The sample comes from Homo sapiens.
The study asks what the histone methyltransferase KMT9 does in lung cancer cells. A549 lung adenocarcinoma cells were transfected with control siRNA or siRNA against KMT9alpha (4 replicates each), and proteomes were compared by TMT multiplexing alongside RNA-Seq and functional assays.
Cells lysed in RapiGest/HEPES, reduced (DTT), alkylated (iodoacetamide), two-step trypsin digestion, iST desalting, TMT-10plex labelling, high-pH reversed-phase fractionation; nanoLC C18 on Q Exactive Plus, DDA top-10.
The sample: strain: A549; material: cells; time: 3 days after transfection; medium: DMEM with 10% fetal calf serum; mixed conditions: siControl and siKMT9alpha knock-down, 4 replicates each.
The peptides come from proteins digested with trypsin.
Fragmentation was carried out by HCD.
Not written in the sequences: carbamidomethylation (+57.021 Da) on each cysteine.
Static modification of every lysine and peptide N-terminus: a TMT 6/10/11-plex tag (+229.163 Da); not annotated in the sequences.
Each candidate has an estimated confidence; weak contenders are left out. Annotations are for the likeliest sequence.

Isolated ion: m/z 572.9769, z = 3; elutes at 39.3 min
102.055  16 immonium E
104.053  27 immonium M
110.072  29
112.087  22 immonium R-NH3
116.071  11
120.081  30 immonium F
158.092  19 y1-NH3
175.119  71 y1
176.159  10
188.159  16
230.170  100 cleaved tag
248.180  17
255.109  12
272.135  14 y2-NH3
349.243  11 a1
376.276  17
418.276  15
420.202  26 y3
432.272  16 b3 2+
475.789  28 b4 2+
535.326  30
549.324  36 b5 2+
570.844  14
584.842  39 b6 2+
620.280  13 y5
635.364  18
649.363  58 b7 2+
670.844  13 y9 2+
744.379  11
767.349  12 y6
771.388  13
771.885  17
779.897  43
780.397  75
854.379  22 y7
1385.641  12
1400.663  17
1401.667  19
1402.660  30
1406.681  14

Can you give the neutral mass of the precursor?
Computed: 1715.909 Da. Method: (m/z − 1.00728) × 3.

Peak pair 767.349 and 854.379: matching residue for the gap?
Peak-to-peak difference 87.030; matches serine (S), residue mass 87.032.

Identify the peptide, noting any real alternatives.
FKESFAEMNR, 99%

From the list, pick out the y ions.
y1, y3, y5, y6, y7 and y9.

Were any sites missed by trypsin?
Missed after K2; count 1.